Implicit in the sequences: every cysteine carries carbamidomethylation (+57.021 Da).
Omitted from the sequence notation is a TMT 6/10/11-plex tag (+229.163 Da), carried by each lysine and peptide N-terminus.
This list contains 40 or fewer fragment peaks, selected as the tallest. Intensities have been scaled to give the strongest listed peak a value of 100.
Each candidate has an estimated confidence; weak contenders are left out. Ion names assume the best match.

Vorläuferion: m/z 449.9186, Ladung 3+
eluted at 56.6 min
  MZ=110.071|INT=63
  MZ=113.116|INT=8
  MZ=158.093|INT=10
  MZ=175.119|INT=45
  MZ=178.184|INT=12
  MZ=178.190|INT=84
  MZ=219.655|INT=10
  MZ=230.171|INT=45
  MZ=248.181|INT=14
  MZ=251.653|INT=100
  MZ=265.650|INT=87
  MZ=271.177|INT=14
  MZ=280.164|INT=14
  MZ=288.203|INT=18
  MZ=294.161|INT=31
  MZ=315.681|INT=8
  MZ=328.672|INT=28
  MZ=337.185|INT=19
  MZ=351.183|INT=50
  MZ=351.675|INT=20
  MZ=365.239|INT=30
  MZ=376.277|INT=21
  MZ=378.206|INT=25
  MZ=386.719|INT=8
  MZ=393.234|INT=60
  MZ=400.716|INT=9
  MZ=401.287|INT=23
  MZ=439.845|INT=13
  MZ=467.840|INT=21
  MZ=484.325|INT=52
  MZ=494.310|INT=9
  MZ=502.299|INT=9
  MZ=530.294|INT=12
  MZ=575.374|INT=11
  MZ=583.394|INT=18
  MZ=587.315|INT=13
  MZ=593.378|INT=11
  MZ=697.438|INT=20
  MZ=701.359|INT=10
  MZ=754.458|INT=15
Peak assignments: y1 +R at 175.119, y2 +L at 288.203, y3 +L at 401.287, b1 +Y at 393.234, b2 +H at 530.294, b2 2+ at 265.650, b3 +G at 587.315, b3 2+ at 294.161, b4 +N at 701.359, b4 2+ at 351.183, b5 2+ +V at 400.716, y1-NH3 at 158.093, y2-NH3 at 271.177, y4-CH4SO at 484.325, y5-CH4SO at 583.394, y6-CH4SO at 697.438, y7-CH4SO at 754.458, a1 at 365.239, a2 at 502.299, immonium H at 110.071, intact tag at 230.171
Sequences that fit:
1. YHGNVM[Oxidation]LLR	0.99
Modifications: oxidation on M6
Chemical formula: C57[13C]4H99N16[15N]O15S
Calculated mass: 1346.7332 Da
Error: +0.6 ppm
Protein: Fatty acid synthase (FASN, P49327)
Residues: 2439-2447
Organism: Homo sapiens
Residues the ladder does not order: none

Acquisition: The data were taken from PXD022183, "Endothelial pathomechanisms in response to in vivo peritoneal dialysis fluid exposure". Source organism: Homo sapiens. Protease used: trypsin. Peptides were fragmented with HCD and the spectra were recorded on Q Exactive.